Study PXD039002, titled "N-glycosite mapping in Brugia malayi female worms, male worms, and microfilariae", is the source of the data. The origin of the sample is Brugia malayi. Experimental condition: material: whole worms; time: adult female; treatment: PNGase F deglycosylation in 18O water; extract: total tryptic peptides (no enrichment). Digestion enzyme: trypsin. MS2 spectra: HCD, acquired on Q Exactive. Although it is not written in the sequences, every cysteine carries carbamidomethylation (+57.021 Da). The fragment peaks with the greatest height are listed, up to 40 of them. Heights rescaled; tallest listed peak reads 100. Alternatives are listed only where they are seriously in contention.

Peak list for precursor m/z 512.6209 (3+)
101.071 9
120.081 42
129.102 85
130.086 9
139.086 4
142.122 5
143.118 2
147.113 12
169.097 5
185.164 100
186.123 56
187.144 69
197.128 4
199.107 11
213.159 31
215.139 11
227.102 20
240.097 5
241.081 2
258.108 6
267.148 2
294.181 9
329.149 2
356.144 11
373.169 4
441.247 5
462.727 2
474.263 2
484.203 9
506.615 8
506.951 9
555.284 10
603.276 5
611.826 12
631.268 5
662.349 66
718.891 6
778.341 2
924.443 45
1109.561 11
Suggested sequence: VITIGKPEEQFFK 99%
PTMs: none | Theoretical neutral mass: 1534.8395 Da | Precursor mass error: +0.9 ppm | Bonds covered: 8 of 12 | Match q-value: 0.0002 | Observed mass: 1534.841 Da
Interpreted peaks:
185.164  a(2)
129.102  y(1)-H2O
187.144  IT-CO internal
662.349  y(11)^2
186.123  GK internal
924.443  y(7)
120.081  immonium F
213.159  b(2)
227.102  PE internal
147.113  y(1)
611.826  y(10)^2
215.139  IT internal
1109.561  y(9)
199.107  PE-CO internal
356.144  PEE internal
555.284  y(9)^2
506.951  precursor-H2O^3 13C
130.086  y(1)-NH3
101.071  immonium Q
484.203  PEEQ internal
294.181  y(2)
506.615  precursor-H2O^3
718.891  y(12)^2
258.108  EQ internal
631.268  PEEQF internal
441.247  y(3)
240.097  EQ-H2O internal
197.128  IT-H2O internal
462.727  y(7)^2
778.341  PEEQFF internal